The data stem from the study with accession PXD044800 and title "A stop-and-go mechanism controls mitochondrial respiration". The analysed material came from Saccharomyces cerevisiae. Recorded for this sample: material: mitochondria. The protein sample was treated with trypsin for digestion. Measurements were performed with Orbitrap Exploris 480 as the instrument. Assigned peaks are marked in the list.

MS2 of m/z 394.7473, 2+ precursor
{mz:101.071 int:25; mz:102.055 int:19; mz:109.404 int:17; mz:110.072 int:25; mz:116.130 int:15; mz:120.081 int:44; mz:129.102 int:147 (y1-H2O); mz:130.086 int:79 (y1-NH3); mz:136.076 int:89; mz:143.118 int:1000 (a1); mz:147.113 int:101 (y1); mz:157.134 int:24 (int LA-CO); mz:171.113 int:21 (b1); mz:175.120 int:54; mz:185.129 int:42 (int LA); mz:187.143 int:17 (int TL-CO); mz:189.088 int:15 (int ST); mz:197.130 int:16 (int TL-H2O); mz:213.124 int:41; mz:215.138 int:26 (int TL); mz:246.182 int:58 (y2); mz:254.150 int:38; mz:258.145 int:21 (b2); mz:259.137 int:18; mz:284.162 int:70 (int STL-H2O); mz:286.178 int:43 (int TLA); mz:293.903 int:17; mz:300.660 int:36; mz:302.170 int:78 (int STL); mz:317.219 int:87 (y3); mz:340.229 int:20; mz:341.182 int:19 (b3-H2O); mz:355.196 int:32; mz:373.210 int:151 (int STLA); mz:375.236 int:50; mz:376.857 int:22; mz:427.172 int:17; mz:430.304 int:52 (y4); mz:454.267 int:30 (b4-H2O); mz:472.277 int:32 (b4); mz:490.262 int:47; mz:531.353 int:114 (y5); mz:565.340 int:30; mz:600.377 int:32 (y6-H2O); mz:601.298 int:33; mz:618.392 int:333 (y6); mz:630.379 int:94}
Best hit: (cam)-ISTLAVK (confidence 85%)
Calculated monoisotopic mass: 787.4804 Da
Error: -0.4 ppm
Share of listed intensity explained: 77%
Protein match: Cytochrome b-c1 complex subunit 2, mitochondrial (QCR2, P07257)
Position in protein: 28-34
Stretches of unproven order: none